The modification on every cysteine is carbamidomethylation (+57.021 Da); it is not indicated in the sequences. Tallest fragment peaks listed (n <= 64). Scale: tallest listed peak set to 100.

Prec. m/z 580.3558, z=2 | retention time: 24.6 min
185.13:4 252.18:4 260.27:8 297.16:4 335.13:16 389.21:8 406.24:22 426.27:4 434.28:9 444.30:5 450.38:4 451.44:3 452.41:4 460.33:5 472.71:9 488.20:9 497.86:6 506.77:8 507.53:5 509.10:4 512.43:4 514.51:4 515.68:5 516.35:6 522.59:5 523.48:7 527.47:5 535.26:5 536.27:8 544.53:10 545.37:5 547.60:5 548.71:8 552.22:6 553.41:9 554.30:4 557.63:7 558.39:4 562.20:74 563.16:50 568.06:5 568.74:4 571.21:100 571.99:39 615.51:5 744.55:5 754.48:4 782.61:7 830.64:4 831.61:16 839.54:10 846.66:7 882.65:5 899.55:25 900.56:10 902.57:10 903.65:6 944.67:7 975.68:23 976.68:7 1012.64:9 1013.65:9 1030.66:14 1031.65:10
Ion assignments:
- y1 +R(+10.01), 185.13
- y7, 846.66
- y8 +R(+10.01), 1012.64
- y8²⁺, 506.77
- b6, 782.61
- b7 +G, 839.54
- b8 +K(+8.01), 975.68
- b2-NH3, 297.16
- a6, 754.48
- precursor-H2O²⁺, 571.21
- b8 13C, 976.68
Best hit: FR(+10.01)QNLLGK(+8.01)R(+10.01) (weak, 55%)

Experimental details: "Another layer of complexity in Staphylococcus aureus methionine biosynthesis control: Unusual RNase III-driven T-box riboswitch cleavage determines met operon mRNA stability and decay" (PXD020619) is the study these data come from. The biological source of the sample is Staphylococcus aureus subsp. aureus str. Newman. Digestion enzyme: trypsin. Fragmentation was carried out by CID. Low-resolution MS/MS; allow 0.5 m/z on fragment masses.